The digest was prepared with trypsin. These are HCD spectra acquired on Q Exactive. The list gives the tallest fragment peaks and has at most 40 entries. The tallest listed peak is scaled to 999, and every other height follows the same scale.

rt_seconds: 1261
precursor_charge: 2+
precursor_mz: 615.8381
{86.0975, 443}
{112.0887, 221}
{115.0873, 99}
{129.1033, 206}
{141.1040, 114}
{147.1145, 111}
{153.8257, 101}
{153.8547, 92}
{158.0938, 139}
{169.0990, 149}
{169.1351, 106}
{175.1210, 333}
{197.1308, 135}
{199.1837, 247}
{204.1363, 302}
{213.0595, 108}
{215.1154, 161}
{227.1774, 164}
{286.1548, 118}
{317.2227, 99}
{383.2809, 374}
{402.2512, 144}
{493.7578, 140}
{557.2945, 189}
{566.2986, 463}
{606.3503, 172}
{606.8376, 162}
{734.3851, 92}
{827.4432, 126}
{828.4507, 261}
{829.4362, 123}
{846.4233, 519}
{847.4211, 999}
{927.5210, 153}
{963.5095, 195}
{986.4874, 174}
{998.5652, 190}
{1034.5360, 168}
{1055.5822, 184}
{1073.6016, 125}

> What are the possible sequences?
VPATQC(+57.02)GSLIGK - 0.99

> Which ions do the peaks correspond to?
m/z 147.1145: y1
m/z 204.1363: y2
m/z 317.2227: y3
m/z 734.3851: y7
m/z 963.5095: y9
m/z 1034.5360: y10
m/z 566.2986: y11 2+
m/z 197.1308: b2
m/z 129.1033: y1-H2O
m/z 557.2945: y11-H2O 2+
m/z 169.1351: a2
m/z 606.8376: parent-H2O 2+
m/z 86.0975: Imm-L/I

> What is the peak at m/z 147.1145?
Peak m/z 147.1145 -> y1: the last residue (K), charge 1+.

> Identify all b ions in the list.
b2.